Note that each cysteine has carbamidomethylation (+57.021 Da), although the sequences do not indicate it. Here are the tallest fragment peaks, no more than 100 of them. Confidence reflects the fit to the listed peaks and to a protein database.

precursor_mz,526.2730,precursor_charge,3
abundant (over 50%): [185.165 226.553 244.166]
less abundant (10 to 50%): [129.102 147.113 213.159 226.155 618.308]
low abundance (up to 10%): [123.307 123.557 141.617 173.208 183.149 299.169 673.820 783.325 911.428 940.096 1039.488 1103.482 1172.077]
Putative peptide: IVEPLNKYM[+15.9949]NDPK (confidence 0.99)
Formula: C70H113N17O22S
Mass error: +0.3 ppm
Matched intensity: 66%
Precursor neutral mass: 1575.797 Da
Order not shown by the fragments: I1-V2, P4-N6, K7-D11
Fragment assignments:
y1-H2O	129.102
y1	147.113
a2	185.165
b2	213.159
y2-H2O	226.155
y2	244.166
y10 2+	618.308
y11-H2O 2+	673.820
y7	911.428

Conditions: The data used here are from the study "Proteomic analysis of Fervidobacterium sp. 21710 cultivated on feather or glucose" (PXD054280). Experimental condition: organism: Fervidobacterium sp; strain: DSM 21710; genome: CP126500. Digestion of the proteins employed trypsin. Tandem mass spectra were obtained on Orbitrap Exploris 480.